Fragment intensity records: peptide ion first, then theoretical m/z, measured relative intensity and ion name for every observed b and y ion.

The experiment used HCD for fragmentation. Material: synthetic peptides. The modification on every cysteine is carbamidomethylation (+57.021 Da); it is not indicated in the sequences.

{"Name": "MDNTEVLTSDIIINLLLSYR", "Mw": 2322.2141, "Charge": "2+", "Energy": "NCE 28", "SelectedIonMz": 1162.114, "peaks": [[175.119,50,"y1"],[338.182,35,"y2"],[361.118,27,"b3"],[425.214,100,"y3"],[462.165,17,"b4"],[538.298,93,"y4"],[591.208,67,"b5"],[651.382,48,"y5"],[690.276,43,"b6"],[764.466,16,"y6"],[803.360,32,"b7"],[878.509,67,"y7"],[991.594,76,"y8"],[1104.678,60,"y9"],[1217.762,12,"y10"],[1332.789,17,"y11"],[1419.821,61,"y12"],[1520.868,44,"y13"],[1633.952,40,"y14"]]}

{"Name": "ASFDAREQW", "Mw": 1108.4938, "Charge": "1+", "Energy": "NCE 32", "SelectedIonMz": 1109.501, "peaks": [[205.097,2,"y1"],[421.172,6,"b4"],[492.209,3,"b5"],[618.299,3,"y4"],[648.310,9,"b6"],[689.337,100,"y5"],[777.353,8,"b7"],[804.363,2,"y6"],[905.411,8,"b8"]]}

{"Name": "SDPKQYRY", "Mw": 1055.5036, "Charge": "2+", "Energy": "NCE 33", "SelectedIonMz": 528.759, "peaks": [[182.081,5,"y1"],[203.066,4,"b2"],[338.182,2,"y2"],[379.203,8,"y5^2+"],[427.730,100,"y6^2+"],[438.222,2,"b7^2+"],[485.243,1,"y7^2+"],[501.246,7,"y3"],[629.304,36,"y4"],[757.399,15,"y5"],[854.452,14,"y6"]]}

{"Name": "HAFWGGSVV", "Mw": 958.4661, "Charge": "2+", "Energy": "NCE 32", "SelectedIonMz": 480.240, "peaks": [[118.086,70,"y1"],[209.103,53,"b2"],[217.155,23,"y2"],[271.629,4,"b4^2+"],[300.140,9,"b5^2+"],[328.651,1,"b6^2+"],[356.172,49,"b3"],[372.167,4,"b7^2+"],[542.251,38,"b4"],[599.273,26,"b5"],[656.294,52,"b6"],[743.326,100,"b7"],[842.394,14,"b8"]]}

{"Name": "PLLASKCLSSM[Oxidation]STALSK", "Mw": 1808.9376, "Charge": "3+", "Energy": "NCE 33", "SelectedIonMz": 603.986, "peaks": [[147.113,18,"y1"],[211.144,100,"b2"],[234.145,46,"y2"],[324.228,21,"b3"],[347.229,16,"y3"],[385.715,1,"b7^2+"],[395.265,8,"b4"],[418.266,13,"y4"],[420.710,1,"y8^2+"],[482.297,4,"b5"],[519.314,9,"y5"],[606.346,23,"y6"],[610.392,3,"b6"],[664.831,14,"y12^2+"],[708.347,28,"y13^2+"],[743.866,30,"y14^2+"],[753.381,11,"y7"],[770.423,3,"b7"],[800.408,54,"y15^2+"],[840.413,21,"y8"],[856.950,24,"y16^2+"],[883.507,3,"b8"],[927.445,36,"y9"],[1040.529,18,"y10"],[1200.560,23,"y11"],[1415.687,1,"y13"]]}

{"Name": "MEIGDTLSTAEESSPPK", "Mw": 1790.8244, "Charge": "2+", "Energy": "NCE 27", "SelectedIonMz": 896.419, "peaks": [[147.113,2,"y1"],[244.166,7,"y2"],[261.090,89,"b2"],[341.218,50,"y3"],[374.174,17,"b3"],[428.250,9,"y4"],[431.196,8,"b4"],[515.282,9,"y5"],[546.223,11,"b5"],[644.325,10,"y6"],[647.271,16,"b6"],[760.355,10,"b7"],[766.378,33,"y15^2+"],[773.368,16,"y7"],[844.405,21,"y8"],[847.387,6,"b8"],[945.452,32,"y9"],[1032.484,100,"y10"],[1145.568,37,"y11"],[1246.616,27,"y12"],[1361.643,13,"y13"],[1418.665,53,"y14"],[1451.621,2,"b14"],[1531.749,18,"y15"]]}

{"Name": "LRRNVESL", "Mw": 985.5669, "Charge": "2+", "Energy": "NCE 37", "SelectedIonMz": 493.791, "peaks": [[132.102,11,"y1"],[219.134,14,"y2"],[270.192,1,"b2"],[270.672,7,"b4^2+"],[320.206,2,"b5^2+"],[384.727,13,"b6^2+"],[426.294,2,"b3"],[428.243,7,"b7^2+"],[437.249,100,"y7^2+"],[717.389,4,"y6"]]}

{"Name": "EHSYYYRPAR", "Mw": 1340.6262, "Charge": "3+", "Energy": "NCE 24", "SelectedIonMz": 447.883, "peaks": [[175.119,2,"y1"],[267.109,12,"b2"],[331.690,2,"y5^2+"],[343.209,4,"y3"],[413.222,8,"y6^2+"],[494.754,17,"y7^2+"],[538.270,100,"y8^2+"],[606.799,2,"y9^2+"]]}

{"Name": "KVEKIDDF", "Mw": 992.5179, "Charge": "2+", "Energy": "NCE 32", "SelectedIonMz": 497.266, "peaks": [[166.086,100,"y1"],[228.171,18,"b2"],[281.113,64,"y2"],[357.213,75,"b3"],[396.140,7,"y3"],[414.727,61,"b7^2+"],[485.308,18,"b4"],[509.224,11,"y4"],[598.392,18,"b5"],[637.319,36,"y5"],[713.419,25,"b6"],[766.362,82,"y6"],[828.446,18,"b7"],[865.430,71,"y7"]]}

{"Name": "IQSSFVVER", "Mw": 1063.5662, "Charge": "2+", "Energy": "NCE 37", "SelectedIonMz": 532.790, "peaks": [[175.119,37,"y1"],[242.150,27,"b2"],[304.162,10,"y2"],[329.182,4,"b3"],[403.230,24,"y3"],[502.298,22,"y4"],[649.367,12,"y5"],[736.399,20,"y6"],[823.431,100,"y7"],[951.489,14,"y8"]]}

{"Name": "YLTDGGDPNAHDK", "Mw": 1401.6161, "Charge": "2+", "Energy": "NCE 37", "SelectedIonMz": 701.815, "peaks": [[147.113,3,"y1"],[262.140,10,"y2"],[277.155,27,"b2"],[341.169,6,"y6^2+"],[378.202,4,"b3"],[399.199,29,"y3"],[455.704,5,"y9^2+"],[470.236,14,"y4"],[513.218,4,"y10^2+"],[563.742,3,"y11^2+"],[584.279,4,"y5"],[681.331,100,"y6"],[796.358,5,"y7"],[853.380,6,"y8"],[910.401,29,"y9"],[1025.428,16,"y10"],[1126.476,25,"y11"]]}

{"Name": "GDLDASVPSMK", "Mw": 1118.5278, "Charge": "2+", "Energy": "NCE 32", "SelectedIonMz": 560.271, "peaks": [[147.113,4,"y1"],[173.056,7,"b2"],[278.153,7,"y2"],[286.140,8,"b3"],[365.185,6,"y3"],[401.167,7,"b4"],[462.238,100,"y4"],[472.204,3,"b5"],[561.307,14,"y5"],[648.339,32,"y6"],[719.376,43,"y7"],[834.403,50,"y8"],[947.487,4,"y9"]]}

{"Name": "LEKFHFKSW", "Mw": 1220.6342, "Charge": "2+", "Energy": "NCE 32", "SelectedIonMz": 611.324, "peaks": [[205.097,100,"y1"],[243.134,14,"b2"],[292.129,53,"y2"],[371.229,10,"b3"],[420.224,24,"y3"],[465.763,13,"b7^2+"],[490.261,33,"y7^2+"],[509.279,11,"b8^2+"],[518.297,32,"b4"],[567.293,24,"y4"],[655.356,14,"b5"],[704.352,26,"y5"],[802.425,16,"b6"],[851.420,13,"y6"],[979.515,24,"y7"]]}